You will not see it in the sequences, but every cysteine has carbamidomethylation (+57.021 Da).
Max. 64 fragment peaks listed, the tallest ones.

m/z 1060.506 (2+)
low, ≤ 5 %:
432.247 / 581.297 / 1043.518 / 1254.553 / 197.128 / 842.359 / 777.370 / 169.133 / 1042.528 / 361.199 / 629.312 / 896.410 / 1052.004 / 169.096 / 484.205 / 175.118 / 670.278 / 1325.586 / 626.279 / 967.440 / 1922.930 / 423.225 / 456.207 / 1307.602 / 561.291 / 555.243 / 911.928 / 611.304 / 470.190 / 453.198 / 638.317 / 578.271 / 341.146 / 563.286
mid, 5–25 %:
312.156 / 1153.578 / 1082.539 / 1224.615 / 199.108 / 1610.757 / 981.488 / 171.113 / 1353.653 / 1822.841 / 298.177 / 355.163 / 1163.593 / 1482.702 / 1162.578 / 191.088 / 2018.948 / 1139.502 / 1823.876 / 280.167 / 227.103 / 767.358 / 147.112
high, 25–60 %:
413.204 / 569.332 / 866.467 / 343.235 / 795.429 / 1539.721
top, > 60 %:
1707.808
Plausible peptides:
1. TPVDPAGEEAATDAPEPEPVK, 0.99
Mods: none; Calculated mass: 2118.9957 Da; Share of listed intensity explained: 86%; Cleavages seen: 17 of 20; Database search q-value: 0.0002
Identified fragments: y1 = 147.112 | int PA = 169.096 | int PV-CO = 169.133 | a2 = 171.113 | int PV = 197.128 | b2 = 199.108 | int PE = 227.103 | b3-H2O = 280.167 | b3 = 298.177 | int PVD = 312.156 | int DPAG = 341.146 | y3 = 343.235 | int PAGE = 355.163 | b4 = 413.204 | int PEPV = 423.225 | int PEPE = 453.198 | int PAGEE = 484.205 | int PAGEEA = 555.243 | b6-H2O = 563.286 | y5 = 569.332 | b6 = 581.297 | b7 = 638.317 | b8 = 767.358 | y7 = 795.429 | y8 = 866.467 | b9 = 896.410 | y18²⁺ = 911.928 | b10 = 967.440 | y9 = 981.488 | p-NH3²⁺ = 1052.004 | y10 = 1082.539 | y11 = 1153.578 | y12 = 1224.615 | b13 = 1254.553 | b14 = 1325.586 | y13 = 1353.653 | y14 = 1482.702 | y15 = 1539.721 | y16 = 1610.757 | y17 = 1707.808 | y18 = 1822.841 | y20 = 2018.948

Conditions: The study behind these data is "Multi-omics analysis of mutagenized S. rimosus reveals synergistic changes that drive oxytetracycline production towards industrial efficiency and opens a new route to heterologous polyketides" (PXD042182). Derived from Streptomyces rimosus subsp. rimosus. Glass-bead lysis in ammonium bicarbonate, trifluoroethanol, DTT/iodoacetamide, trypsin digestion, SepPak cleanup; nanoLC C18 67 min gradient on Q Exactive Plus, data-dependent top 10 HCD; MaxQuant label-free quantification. Conditions of this sample: material: cells. Digestion of the proteins employed trypsin. Fragments with a clear isotope pattern were recalculated as singly charged ions.